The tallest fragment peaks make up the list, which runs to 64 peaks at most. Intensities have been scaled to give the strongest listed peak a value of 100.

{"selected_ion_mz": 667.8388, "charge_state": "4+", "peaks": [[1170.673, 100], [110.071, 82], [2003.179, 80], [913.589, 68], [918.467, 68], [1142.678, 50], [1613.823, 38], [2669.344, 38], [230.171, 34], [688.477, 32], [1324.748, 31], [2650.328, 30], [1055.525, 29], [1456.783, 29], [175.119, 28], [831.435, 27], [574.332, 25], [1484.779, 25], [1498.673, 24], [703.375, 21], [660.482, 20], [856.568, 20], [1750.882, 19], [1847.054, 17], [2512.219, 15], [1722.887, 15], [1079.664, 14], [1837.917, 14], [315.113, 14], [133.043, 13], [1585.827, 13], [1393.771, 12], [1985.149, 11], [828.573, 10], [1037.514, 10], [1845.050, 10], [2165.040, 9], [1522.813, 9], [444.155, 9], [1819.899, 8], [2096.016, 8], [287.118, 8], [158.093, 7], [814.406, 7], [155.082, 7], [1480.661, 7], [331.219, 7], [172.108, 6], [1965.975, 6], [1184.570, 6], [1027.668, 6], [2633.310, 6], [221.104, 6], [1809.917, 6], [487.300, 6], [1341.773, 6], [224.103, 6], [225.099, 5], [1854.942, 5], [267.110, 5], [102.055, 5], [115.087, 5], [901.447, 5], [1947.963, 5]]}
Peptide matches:
1. [+229.1629]-TK[+229.1629]PAGPC[+57.0215]PGC[+57.0215]EHSQESAQLR, 0.99
Mods: a TMT 6/10/11-plex tag on the N-terminus, a TMT 6/10/11-plex tag on K2, carbamidomethylation on C7 and carbamidomethylation on C10
Molecular formula: C105[13C]8H184N32[15N]2O36S2
Matched intensity: 76%
Backbone bonds with an ion: 14 of 19
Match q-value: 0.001
Source protein: Kinesin-like protein KIFC3 (KIFC3, Q9BVG8)
Position in protein: 162-181
Protein's organism: Homo sapiens
Residues whose order the peaks leave open: P3-A4, P6-C7, P8-G9, A17-L19
Peak assignments:
| m/z | ion |
|---|---|
| 1170.673 | b7 |
| 110.071 | immonium H |
| 913.589 | b5 |
| 918.467 | y8 |
| 1142.678 | a7 |
| 1613.823 | b11 |
| 230.171 | whole tag |
| 688.477 | b2 |
| 1324.748 | b9 |
| 1055.525 | y9 |
| 1456.783 | a10 |
| 175.119 | y1 |
| 831.435 | y7 |
| 574.332 | y5 |
| 1484.779 | b10 |
| 1498.673 | y13 |
| 703.375 | y6 |
| 660.482 | a2 |
| 856.568 | b4 |
| 1750.882 | b12 |
| 1722.887 | a12 |
| 1837.917 | b13 |
| 315.113 | int GPC[+57.0215] |
| 133.043 | immonium C(cam) |
| 1585.827 | a11 |
| 828.573 | a4 |
| 1037.514 | y9-18 |
| 2165.040 | b16-17 |
| 444.155 | int PGC[+57.0215]E |
| 1819.899 | b13-18 |
| 158.093 | y1-17 |
| 814.406 | y7-17 |
| 155.082 | int GP |
| 1480.661 | y13-18 |
| 331.219 | b1 |
| 1965.975 | b14 |
| 1184.570 | y10 |
| 1809.917 | a13 |
| 487.300 | y4 |
| 225.099 | int HS |
| 267.110 | int EH |
| 102.055 | immonium E |
| 901.447 | y8-17 |
| 1947.963 | b14-18 |

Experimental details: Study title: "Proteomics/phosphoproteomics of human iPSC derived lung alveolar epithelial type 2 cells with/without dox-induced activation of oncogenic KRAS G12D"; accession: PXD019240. Organism of origin: Homo sapiens. Sample conditions: strain: iPSC line with NKX2-1 GFP and SFTPC tdTomato reporters; material: iPSC-derived alveolar epithelial type 2 cells; genotype: doxycycline-inducible KRAS G12D in AAVS1; extract: whole proteome; tmt mix: doxycycline vs vehicle. Protein cleavage by trypsin. Source instrument: Q Exactive HF-X. Peaks come from MaxQuant's processed lists, in which most multiply charged fragments are given as 1+.